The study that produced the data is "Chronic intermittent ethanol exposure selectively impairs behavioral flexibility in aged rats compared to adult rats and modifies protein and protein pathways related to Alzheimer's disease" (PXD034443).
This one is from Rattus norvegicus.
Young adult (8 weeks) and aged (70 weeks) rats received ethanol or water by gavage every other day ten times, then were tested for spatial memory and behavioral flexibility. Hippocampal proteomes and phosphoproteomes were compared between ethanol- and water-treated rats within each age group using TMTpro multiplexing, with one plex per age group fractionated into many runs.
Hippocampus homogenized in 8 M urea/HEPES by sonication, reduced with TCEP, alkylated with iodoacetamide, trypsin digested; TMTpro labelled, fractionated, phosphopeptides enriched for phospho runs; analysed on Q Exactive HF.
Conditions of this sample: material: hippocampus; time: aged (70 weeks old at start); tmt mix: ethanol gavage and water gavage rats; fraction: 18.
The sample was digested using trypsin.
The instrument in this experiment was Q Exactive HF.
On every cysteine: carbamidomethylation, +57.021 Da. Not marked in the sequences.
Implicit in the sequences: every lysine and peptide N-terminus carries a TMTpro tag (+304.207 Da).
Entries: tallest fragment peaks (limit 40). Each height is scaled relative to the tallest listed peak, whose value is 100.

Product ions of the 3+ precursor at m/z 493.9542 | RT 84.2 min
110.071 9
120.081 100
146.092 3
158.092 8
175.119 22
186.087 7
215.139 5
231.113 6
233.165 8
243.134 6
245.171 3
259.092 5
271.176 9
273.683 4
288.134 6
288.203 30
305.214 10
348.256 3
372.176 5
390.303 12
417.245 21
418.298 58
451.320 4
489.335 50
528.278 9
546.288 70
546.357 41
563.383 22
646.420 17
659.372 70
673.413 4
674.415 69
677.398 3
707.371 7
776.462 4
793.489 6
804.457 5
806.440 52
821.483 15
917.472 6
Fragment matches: 175.119: y1 +R | 288.203: y2 +L | 417.245: y3 +E | 546.288: y4 +E | 659.372: y5 +L | 806.440: y6 +F | 418.298: b1 +L | 489.335: b2 +A | 546.357: b3 +G | 674.415: b4 +Q | 821.483: b5 +F | 158.092: y1-17 | 271.176: y2-17 | 528.278: y4-18 | 917.472: y7-17 | 804.457: b5-17 | 390.303: a1 | 646.420: a4 | 793.489: a5 | 186.087: internal GQ | 215.139: internal LE-28 | 243.134: internal LE | 259.092: internal EE | 372.176: internal LEE | 120.081: immonium F | 305.214: intact tag
Sequence: LAGQFLEELR
ID confidence: 99%
Mods: only the fixed ones
Formula: C61[13C]7H111N15[15N]2O19
Calculated mass: 1478.8418 Da
Matched intensity: 89%
Backbone bonds with an ion: 9 of 9
Precursor neutral mass: 1478.841 Da